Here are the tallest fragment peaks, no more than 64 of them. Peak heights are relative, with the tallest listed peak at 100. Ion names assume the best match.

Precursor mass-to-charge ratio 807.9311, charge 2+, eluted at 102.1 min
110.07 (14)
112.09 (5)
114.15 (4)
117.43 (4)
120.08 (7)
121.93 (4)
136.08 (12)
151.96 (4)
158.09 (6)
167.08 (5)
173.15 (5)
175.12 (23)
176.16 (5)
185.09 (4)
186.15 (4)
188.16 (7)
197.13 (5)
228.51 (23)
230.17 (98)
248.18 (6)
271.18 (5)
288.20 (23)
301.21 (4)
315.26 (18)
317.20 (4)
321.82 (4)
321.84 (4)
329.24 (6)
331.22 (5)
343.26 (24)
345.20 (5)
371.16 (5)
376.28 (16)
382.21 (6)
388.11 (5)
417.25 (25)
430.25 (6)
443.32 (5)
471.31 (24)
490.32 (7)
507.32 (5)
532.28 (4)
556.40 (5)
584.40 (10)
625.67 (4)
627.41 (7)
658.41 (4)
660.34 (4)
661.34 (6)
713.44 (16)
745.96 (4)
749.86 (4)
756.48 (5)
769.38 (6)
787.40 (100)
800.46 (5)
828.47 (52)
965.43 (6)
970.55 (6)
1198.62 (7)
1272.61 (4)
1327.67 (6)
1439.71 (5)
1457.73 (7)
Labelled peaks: 175.12 [y1] | 288.20 [y2] | 417.25 [y3] | 532.28 [y4] | 787.40 [y7] | 1272.61 [y11] | 343.26 [b1] | 471.31 [b2] | 584.40 [b3] | 713.44 [b4] | 828.47 [b5] | 1198.62 [b9] | 1327.67 [b10] | 158.09 [y1-NH3] | 271.18 [y2-NH3] | 769.38 [y7-H2O] | 315.26 [a1] | 443.32 [a2] | 556.40 [a3] | 167.08 [int PS-H2O] | 185.09 [int PS] | 371.16 [int DPSA] | 112.09 [R-NH3 immonium] | 230.17 [cleaved tag]
Candidate: [TMT6plex]-LQIEDPSADELR (99%)
PTMs: a TMT 6/10/11-plex tag on the N-terminus | Calculated mass: 1613.8464 Da | Matched intensity: 66% | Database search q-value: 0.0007 | Precursor neutral mass: 1613.848 Da | Peptide ends: one end was not made by the enzyme | Order not shown by the fragments: P6-A8

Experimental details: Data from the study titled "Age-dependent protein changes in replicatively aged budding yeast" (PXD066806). The sample analysed here came from Saccharomyces cerevisiae. Sample conditions: strain: BY4743 (diploid); material: isolated nuclei. The protease here was trypsin. Spectra were acquired on Q Exactive.